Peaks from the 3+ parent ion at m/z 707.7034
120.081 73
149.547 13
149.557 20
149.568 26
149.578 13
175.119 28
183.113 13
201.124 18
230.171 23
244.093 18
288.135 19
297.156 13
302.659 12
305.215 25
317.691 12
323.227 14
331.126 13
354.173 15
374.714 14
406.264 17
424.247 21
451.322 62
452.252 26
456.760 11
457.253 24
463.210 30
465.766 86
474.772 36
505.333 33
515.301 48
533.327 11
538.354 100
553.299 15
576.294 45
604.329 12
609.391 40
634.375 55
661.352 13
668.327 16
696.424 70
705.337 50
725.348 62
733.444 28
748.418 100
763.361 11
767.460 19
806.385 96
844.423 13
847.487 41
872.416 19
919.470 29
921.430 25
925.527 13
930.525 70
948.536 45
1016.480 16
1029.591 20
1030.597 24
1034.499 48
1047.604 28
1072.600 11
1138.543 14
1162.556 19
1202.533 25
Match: (+304.21)-VEISPEQLSAASTEAER - probable, 90%
Modifications: a TMTpro tag on the N-terminus
Chemical formula: C83[13C]7H150N22[15N]2O34
Backbone bonds with an ion: 5 of 16
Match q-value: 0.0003
Source protein: Lys-63-specific deubiquitinase BRCC36 (Brcc3, P46737)
Observed mass: 2120.088 Da
Order not shown by the fragments: V1-E2, I3-S4, P5-L8, S9-A10, A11-E16
Labelled peaks:
175.119: y1
763.361: y7
921.430: y9
533.327: b2
733.444: b4
505.333: a2
305.215: cleaved tag

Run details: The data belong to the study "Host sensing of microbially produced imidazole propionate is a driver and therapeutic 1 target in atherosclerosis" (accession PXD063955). Taxon: Mus musculus. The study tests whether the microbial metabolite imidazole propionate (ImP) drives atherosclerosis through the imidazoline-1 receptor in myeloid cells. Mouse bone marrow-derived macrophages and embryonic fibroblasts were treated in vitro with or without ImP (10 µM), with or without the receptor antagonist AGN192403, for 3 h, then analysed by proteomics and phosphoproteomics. For digestion, trypsin was used. Data were collected with HCD fragmentation on Orbitrap Fusion.